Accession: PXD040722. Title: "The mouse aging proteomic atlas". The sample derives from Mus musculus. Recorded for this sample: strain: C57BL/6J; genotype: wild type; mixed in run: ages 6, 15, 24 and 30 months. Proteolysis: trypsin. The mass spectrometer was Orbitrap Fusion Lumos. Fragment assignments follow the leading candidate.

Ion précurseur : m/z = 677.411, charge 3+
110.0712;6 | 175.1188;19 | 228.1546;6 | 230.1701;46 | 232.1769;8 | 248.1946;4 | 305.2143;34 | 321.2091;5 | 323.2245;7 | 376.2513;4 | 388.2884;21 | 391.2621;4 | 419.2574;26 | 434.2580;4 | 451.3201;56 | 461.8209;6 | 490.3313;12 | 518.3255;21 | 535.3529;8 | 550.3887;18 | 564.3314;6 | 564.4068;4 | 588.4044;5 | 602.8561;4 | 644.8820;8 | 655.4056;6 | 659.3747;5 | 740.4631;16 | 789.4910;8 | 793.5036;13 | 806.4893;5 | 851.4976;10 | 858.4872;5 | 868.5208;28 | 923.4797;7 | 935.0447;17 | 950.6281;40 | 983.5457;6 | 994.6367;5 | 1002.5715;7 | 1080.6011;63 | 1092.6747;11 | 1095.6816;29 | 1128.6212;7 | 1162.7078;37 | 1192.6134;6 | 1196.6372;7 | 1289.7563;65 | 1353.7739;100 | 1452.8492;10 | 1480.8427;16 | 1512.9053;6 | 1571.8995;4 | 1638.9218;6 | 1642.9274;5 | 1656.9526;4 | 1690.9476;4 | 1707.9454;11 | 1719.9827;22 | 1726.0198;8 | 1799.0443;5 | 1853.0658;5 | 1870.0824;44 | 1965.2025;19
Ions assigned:
- 451.3201: y1 +K(tmtpro)
- 550.3887: y2 +V
- 740.4631: y3 +W(kyn)
- 868.5208: y4 +Q
- 983.5457: y5 +D
- 1080.6011: y6 +P
- 1512.9053: y7 +K(tmtpro)
- 806.4893: y8 2+ +V
- 419.2574: b1 +(tmtpro)-N
- 518.3255: b2 +V
- 950.6281: b3 +K(tmtpro)
- 1162.7078: b5 +PD
- 1480.8427: b7 +QW(kyn)
- 851.4976: y4-NH3
- 391.2621: a1
- 490.3313: a2
- 1452.8492: a7
- 305.2143: whole tag
Leading candidate: (tmtpro)-NVK(tmtpro)PDQW(kyn)VK(tmtpro)
Confidence: 0.90
Mods: a TMTpro tag on the N-terminus, a TMTpro tag on K3, oxidation to kynurenine on W7 and a TMTpro tag on K9
Molecular formula: C74[13C]21H155N17[15N]6O24
Theoretical neutral mass: 2029.2142 Da
Intensity explained: 40%
Bond coverage: 8 of 8
Organism: Mus musculus
Neutral mass: 2029.211 Da
Residues whose order the peaks leave open: none